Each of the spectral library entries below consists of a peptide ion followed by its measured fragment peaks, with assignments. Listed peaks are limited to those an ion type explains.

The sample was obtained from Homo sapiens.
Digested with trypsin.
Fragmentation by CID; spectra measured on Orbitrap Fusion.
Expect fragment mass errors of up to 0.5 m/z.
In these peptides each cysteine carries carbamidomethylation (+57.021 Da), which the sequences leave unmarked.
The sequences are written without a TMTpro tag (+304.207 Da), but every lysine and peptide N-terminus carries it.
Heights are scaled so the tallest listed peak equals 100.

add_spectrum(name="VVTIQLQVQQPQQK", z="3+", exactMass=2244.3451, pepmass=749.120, data=[(402.88,49,"y4++"),(451.35,31,"y1"),(467.02,17,"y5++"),(543.98,19,"b7++"),(579.39,18,"y2"),(593.51,100,"b8++"),(657.55,16,"b9++"),(717.68,67,"b4"),(721.65,75,"b10++"),(787.51,22,"y4-NH3"),(804.50,96,"y4"),(805.47,44,"y4 M+1"),(845.55,16,"b5"),(898.22,21,"b13++"),(932.59,22,"y5"),(1086.74,21,"b7"),(1185.84,21,"b8"),(1441.90,21,"b10")])
Reliability: 99%

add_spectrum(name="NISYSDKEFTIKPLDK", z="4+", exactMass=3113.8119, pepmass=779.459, data=[(451.30,64,"y1"),(452.21,19,"y1 M+1"),(566.42,23,"y2"),(604.90,33,"y5++"),(711.20,100,"y10+++"),(711.90,87,"y7++"),(847.24,59,"b9++"),(862.07,27,"y14+++"),(897.67,23,"b10++"),(945.17,26,"b11-H2O++"),(984.52,63,"b6")])
Reliability: 99%

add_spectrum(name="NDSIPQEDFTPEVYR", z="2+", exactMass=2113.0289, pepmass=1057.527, data=[(534.31,34,"b2"),(535.31,7,"b2 M+1"),(621.38,30,"b3"),(622.39,9,"b3 M+1"),(663.38,17,"y5"),(706.42,21,"a4"),(716.50,14,"b4-H2O"),(734.44,64,"b4"),(735.45,20,"b4 M+1"),(911.54,46,"y7"),(912.50,27,"y7 M+1"),(1026.60,13,"y8"),(1027.54,9,"y8 M+1"),(1048.91,23,"precursor-H2O++"),(1088.63,7,"b7"),(1203.65,27,"b8"),(1204.67,20,"b8 M+1"),(1380.70,95,"y11"),(1381.70,100,"y11 M+1"),(1433.62,6,"b10-H2O"),(1451.81,10,"b10"),(1452.77,12,"b10 M+1"),(1580.83,27,"y13")])
Reliability: 99%